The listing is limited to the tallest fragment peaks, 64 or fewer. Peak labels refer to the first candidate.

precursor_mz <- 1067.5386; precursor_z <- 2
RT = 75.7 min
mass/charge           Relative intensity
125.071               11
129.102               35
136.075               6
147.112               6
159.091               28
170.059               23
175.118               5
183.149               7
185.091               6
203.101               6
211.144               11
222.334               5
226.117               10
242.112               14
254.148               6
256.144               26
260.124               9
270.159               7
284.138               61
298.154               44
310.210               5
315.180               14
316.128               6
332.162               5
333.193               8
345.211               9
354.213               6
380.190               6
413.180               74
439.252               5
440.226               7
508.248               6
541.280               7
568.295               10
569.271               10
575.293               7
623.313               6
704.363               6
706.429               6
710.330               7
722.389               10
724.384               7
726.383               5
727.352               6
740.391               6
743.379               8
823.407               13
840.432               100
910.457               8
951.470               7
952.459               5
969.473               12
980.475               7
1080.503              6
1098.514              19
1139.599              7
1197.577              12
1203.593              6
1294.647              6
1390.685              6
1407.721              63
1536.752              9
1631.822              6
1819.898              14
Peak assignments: y1 +K 147.11 | y2 +W 333.19 | y4 +NQ 575.29 | y6 +PA 743.38 | y7 +P 840.43 | y8 +E 969.47 | y9 +E 1098.51 | y10 +V 1197.58 | y12 +PL 1407.72 | y12^2 704.36 | y13 +E 1536.75 | y15 +PW 1819.90 | y15^2 910.46 | b2 +WK 315.18 | b5 +PWE 727.35 | b10 1294.65 | y1-18 129.10 | y7-17 823.41 | y8-18 951.47 | y9-18 1080.50 | y12-17 1390.69 | b2-17 298.15 | b5-17 710.33 | internal-PL-28 183.15 | internal-PL 211.14 | internal-PW-28 256.14 | internal-PW 284.14 | internal-PLV 310.21 | internal-WE 316.13 | internal-PPAN 380.19 | internal-PWE 413.18 | internal-EPLV 439.25 | internal-PPANQ 508.25 | internal-PLVEE 568.30 | internal-PWEPL 623.31 | W immonium 159.09
Rank 1: WKPWEPLVEEPPANQWK
Assignment confidence: 99%
Theoretical neutral mass: 2133.0684 Da; Share of listed intensity explained: 76%; Bond coverage: 11 of 16; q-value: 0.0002; Protein's organism: Mus musculus; Neutral mass: 2133.063 Da; Residues the ladder does not order: W1-K2, P3-W4, P6-L7, P12-A13, N14-Q15

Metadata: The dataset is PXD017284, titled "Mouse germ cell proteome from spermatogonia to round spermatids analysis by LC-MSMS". Source species: Mus musculus. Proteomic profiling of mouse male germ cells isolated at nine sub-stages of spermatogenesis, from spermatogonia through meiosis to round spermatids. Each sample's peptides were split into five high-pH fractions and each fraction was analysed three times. Sample details: material: male germ cells; fraction: fraction 3. The protease used was trypsin. The mass spectrometer used was Q Exactive HF, with HCD as the fragmentation method.